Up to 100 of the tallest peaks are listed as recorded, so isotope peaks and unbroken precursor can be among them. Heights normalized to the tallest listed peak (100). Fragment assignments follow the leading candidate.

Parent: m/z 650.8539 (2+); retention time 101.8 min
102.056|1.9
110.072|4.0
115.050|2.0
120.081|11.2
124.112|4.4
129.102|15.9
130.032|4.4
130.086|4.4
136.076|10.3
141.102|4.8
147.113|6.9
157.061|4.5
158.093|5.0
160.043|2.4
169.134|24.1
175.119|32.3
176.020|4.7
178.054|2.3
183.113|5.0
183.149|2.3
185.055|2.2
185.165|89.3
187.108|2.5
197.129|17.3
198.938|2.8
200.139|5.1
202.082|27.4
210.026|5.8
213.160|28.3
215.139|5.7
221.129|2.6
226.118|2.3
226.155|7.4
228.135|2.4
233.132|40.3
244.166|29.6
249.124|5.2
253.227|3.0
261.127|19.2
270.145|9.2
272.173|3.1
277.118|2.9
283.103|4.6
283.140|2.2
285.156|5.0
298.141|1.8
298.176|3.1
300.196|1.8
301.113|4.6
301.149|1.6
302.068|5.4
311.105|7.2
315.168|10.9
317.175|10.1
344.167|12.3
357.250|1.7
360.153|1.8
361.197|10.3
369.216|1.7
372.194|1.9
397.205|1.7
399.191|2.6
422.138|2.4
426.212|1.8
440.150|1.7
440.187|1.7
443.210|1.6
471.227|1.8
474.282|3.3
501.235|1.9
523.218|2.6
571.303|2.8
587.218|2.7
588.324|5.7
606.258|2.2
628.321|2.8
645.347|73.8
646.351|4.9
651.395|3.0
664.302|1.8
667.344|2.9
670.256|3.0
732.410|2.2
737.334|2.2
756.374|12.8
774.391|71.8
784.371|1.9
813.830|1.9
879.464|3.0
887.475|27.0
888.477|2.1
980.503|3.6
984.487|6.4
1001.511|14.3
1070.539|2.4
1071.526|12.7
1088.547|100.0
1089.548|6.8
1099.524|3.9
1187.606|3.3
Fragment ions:
- 1088.547: y9
- 185.165: a2
- 645.347: y5
- 774.391: y6
- 175.119: y1
- 213.160: b2
- 202.082: int SN
- 887.475: y7
- 1001.511: y8
- 756.374: y6-H2O
- 1071.526: y9-NH3
- 344.167: y2-NH3
- 315.168: int SNL
- 361.197: y2
- 1089.548: y9+i
- 984.487: y8-NH3
- 588.324: y4
- 200.139: int NL-CO
- 285.156: int GNL
- 158.093: y1-NH3
- 646.351: y5+i
- 283.103: int EGN-H2O
- 301.113: int EGN
- 474.282: y3
- 1187.606: y10
- 571.303: y4-NH3
- 628.321: y5-NH3
- 187.108: int VS
- 1070.539: y9-H2O
- 228.135: int NL
- 283.140: int VSN-H2O
- 888.477: y7+i
- 102.056: E immonium
- 300.196: b3
- 397.205: b4-NH3
- 301.149: int VSN
Possible identities:
1. LVSNLEGNLWR, 0.99
Matched intensity: 63%
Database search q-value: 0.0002
Organism: Ixodes scapularis

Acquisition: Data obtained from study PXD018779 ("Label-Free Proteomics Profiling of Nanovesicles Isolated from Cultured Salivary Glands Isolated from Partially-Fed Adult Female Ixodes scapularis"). Organism of origin: Ixodes scapularis. Sample details: material: salivary gland extracellular vesicles; time: partially fed adult female, 24 hours ex vivo culture; medium: L15C300 vesicle-free medium; extract: sucrose gradient vesicle fraction. Proteins were cut into peptides with trypsin. Run on Q Exactive HF.